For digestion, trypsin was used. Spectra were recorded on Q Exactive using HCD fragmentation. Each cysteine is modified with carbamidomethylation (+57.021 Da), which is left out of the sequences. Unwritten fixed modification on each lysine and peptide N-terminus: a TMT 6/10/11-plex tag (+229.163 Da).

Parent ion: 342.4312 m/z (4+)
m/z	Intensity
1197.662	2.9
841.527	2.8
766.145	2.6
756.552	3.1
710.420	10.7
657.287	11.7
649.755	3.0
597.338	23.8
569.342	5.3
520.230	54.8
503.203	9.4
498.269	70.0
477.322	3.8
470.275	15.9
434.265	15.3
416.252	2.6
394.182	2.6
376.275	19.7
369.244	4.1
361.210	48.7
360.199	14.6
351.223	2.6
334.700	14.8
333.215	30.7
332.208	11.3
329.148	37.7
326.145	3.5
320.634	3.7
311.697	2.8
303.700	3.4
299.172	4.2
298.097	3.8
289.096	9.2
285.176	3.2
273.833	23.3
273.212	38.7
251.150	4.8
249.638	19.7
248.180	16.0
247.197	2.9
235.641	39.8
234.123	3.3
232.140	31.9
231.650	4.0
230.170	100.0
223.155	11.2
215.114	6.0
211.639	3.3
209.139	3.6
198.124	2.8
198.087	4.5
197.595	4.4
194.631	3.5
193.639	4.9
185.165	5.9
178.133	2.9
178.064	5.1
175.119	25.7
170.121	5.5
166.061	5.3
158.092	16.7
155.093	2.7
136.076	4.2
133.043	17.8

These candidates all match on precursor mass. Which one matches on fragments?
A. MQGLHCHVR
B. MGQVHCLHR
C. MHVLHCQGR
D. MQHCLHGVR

C - MHVLHCQGR. The counts of b and y ions that match are 2 for A, 2 for B, 12 for C and 2 for D.

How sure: 0.99
What each peak is:
ion	m/z
imm(C(cam))	133.043
y1-NH3	158.092
y1	175.119
y2-NH3	215.114
internal LH-CO	223.155
cleaved tag	230.170
y2	232.140
b2++	249.638
internal LH	251.150
internal CQ	289.096
internal HC	298.097
b3++	299.172
y5-NH3++	320.634
y5++	329.148
a1	333.215
y3	360.199
b1	361.210
a2	470.275
b2	498.269
y4-NH3	503.203
y4	520.230
a3	569.342
b3	597.338
y5	657.287
b4	710.420